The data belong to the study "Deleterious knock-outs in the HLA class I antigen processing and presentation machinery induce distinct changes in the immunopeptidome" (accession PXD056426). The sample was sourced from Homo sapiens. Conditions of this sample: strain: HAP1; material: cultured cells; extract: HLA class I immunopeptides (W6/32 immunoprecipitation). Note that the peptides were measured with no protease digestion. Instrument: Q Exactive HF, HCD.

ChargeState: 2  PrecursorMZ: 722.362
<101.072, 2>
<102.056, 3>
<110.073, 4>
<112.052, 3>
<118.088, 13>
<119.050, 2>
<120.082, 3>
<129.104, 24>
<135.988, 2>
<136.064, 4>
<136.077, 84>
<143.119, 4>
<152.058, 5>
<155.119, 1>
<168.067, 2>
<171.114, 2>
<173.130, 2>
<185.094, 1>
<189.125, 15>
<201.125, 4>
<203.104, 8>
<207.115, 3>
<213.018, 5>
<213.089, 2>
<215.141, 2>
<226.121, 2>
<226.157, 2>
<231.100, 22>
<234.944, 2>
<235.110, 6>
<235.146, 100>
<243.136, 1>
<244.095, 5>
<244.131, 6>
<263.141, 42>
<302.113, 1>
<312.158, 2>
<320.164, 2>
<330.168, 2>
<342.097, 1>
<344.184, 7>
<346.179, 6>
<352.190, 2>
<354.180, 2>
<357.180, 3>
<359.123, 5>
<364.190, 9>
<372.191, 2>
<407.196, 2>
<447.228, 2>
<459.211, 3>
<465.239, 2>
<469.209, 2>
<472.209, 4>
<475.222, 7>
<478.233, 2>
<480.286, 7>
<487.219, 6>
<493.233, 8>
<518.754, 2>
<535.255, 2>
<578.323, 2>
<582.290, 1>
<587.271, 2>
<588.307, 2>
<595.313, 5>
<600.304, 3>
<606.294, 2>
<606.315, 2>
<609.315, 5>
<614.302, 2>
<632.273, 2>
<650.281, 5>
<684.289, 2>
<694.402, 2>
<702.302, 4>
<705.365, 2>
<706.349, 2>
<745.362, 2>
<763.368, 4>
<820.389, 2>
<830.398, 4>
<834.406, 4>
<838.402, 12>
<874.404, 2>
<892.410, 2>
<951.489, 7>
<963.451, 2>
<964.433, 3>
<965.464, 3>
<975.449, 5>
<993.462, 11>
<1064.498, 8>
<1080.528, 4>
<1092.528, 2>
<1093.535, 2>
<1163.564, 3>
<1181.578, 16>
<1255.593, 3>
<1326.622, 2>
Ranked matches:
  YVTEIDQDKYAV, 0.99
Modified residues: none; Calculated monoisotopic mass: 1442.6929 Da; Explained intensity: 76%; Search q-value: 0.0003; Residues whose order the peaks leave open: Y1-V2, D6-Q7
Explained peaks: 101.07: immonium Q | 102.06: immonium E | 118.09: y_1 | 136.08: immonium Y | 171.11: y_2-H2O | 173.13: VT-CO internal | 189.13: y_2 | 201.13: VT internal | 203.10: TE-CO internal | 207.12: YA-CO internal | 213.09: TE-H2O internal | 215.14: EI-CO internal | 231.10: TE internal | 235.11: YA internal | 235.15: a_2 | 243.14: EI internal | 244.10: DQ internal | 244.13: DK internal | 263.14: b_2 | 312.16: VTE-H2O internal | 330.17: VTE internal | 344.18: TEI internal | 346.18: b_3-H2O | 352.19: y_3 | 357.18: IDQ internal | 359.12: DQD internal | 364.19: b_3 | 372.19: QDK internal | 407.20: DKY internal | 459.21: TEID internal | 465.24: a_4 | 472.21: IDQD internal | 475.22: b_4-H2O | 478.23: DKYA internal | 480.29: y_4 | 487.22: DQDK internal | 493.23: b_4 | 535.26: QDKY internal | 578.32: a_5 | 582.29: y_10-H2O²⁺ | 588.31: b_5-H2O | 595.31: y_5 | 606.32: b_5 | 705.37: y_6-H2O | 706.35: y_6-NH3 | 820.39: y_7-H2O | 838.40: y_7 | 951.49: y_8 | 964.43: b_8 | 1080.53: y_9 | 1092.53: b_9 | 1093.54: b_9 M+1 | 1163.56: y_10-H2O | 1181.58: y_10 | 1255.59: b_10 | 1326.62: b_11